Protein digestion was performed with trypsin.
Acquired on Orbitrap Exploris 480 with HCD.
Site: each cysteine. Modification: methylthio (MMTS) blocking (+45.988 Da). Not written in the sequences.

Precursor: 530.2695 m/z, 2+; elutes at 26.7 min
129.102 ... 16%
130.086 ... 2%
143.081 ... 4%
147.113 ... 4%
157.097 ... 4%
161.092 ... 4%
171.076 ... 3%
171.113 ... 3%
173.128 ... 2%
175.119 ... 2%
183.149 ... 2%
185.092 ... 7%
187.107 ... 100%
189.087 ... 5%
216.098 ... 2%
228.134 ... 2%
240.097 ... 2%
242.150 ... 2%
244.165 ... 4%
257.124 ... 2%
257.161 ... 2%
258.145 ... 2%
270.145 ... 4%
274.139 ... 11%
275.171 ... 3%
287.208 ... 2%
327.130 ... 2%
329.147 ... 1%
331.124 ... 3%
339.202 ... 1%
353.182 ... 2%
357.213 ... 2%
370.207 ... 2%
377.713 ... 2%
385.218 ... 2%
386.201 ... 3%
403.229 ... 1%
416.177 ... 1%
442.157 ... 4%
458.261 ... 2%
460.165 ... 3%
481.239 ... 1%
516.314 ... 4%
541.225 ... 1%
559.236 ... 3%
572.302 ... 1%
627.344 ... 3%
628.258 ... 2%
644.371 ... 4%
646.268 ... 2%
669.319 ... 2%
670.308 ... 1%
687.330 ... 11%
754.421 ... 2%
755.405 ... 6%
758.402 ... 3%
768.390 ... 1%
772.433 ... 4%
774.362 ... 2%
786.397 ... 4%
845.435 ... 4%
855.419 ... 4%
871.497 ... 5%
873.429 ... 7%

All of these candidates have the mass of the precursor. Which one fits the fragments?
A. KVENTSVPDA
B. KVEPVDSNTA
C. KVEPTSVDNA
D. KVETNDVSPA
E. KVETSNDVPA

D, sequence KVETNDVSPA.

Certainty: confident
Peak identities: internal SP-CO at 157.097, internal SP at 185.092, y2 at 187.107, internal TN at 216.098, y3 at 274.139, internal NDV at 329.147, internal TND at 331.124, b3-H2O at 339.202, b3 at 357.213, internal NDVS at 416.177, b4 at 458.261, internal ETND at 460.165, b5 at 572.302, b6-H2O at 669.319, b6-NH3 at 670.308, b6 at 687.330, a7 at 758.402, b7-H2O at 768.390, b7 at 786.397, a8 at 845.435, b8-H2O at 855.419, b8 at 873.429